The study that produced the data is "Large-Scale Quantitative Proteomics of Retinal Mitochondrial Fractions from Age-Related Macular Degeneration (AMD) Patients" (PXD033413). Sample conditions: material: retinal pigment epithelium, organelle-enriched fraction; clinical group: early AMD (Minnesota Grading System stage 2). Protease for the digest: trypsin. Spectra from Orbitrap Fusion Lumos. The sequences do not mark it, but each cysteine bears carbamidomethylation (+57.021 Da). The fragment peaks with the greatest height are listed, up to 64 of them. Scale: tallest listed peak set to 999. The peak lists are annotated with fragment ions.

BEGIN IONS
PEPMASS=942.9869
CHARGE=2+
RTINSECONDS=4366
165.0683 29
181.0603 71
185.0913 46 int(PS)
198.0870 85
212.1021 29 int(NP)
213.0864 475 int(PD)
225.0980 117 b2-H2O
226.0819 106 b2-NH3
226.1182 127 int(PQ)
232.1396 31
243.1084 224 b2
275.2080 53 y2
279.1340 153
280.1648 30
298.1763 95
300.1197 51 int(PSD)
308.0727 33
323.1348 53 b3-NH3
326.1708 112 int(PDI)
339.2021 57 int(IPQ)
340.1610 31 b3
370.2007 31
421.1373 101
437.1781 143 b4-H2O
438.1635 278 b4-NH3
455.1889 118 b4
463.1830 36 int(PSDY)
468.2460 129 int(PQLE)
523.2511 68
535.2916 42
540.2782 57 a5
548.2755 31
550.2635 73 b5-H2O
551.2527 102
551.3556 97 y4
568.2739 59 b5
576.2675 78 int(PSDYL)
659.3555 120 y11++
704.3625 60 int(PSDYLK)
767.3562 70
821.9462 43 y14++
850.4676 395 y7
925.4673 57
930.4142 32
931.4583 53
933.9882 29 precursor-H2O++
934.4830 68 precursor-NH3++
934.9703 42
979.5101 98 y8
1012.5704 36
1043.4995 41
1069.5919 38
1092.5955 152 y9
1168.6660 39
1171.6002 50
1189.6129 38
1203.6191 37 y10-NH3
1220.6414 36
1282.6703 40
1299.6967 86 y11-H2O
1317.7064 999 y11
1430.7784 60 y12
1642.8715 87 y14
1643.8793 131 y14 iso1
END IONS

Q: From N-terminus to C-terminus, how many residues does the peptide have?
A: Number of residues: 16.

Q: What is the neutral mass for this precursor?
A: Computed: 1883.959 Da. Method: (m/z − 1.00728) × 2.

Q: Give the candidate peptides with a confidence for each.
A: QNPDIPQLEPSDYLKK, confident, 99%

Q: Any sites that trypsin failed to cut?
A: missed=1; after K15.

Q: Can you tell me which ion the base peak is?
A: Peak m/z 1317.7064 -> y11: the last 11 residues (PQLEPSDYLKK), charge 1+.

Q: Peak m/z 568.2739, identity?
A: m/z 568.2739 = b5; the first 5 residues (QNPDI), charge 1+.